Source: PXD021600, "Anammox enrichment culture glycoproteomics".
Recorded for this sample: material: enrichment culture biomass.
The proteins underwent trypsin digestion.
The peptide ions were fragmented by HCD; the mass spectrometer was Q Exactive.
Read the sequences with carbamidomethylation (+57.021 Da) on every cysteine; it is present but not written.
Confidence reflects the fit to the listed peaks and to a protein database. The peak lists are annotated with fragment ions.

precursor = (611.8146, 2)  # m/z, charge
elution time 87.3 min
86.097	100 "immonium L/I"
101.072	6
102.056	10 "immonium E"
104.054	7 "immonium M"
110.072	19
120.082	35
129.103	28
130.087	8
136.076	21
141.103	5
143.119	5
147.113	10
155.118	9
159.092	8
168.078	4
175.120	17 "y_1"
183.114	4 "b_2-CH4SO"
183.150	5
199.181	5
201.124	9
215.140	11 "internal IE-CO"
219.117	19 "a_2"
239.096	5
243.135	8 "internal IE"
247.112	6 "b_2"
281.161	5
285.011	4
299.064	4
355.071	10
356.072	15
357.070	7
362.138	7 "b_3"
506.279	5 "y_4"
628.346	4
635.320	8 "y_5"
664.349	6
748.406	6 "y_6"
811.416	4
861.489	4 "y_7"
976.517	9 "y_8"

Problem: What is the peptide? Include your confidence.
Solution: M(ox)VDLIELMSR
Match confidence: confident

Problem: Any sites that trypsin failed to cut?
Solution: No missed cleavages.

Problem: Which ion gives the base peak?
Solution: Ion immonium L/I is the peak at m/z 86.097: the immonium ion of leucine or isoleucine.